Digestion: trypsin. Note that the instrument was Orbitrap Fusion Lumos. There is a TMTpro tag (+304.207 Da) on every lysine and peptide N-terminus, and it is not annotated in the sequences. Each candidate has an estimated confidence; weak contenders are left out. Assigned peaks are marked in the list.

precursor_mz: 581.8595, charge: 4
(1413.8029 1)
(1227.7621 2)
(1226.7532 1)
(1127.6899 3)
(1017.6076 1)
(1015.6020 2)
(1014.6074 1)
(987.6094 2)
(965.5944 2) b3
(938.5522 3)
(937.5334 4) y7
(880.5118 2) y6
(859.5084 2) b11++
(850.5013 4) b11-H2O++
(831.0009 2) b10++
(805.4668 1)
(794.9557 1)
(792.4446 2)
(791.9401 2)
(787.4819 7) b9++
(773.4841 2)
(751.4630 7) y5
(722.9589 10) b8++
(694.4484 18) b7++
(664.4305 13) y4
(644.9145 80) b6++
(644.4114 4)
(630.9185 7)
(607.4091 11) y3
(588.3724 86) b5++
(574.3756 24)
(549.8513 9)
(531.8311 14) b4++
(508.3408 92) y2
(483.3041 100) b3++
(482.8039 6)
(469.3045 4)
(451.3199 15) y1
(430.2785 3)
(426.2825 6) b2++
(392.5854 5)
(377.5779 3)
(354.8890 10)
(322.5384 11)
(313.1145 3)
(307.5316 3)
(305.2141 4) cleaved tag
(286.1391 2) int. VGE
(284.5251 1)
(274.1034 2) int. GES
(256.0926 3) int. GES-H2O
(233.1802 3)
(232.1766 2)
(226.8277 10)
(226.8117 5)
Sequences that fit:
  KNNPLLVGESGVGK: 0.99
Elemental formula: C85[13C]21H181N21[15N]6O29; Calculated monoisotopic mass: 2323.4045 Da; Share of listed intensity explained: 78%; Cleavages seen: 12 of 13; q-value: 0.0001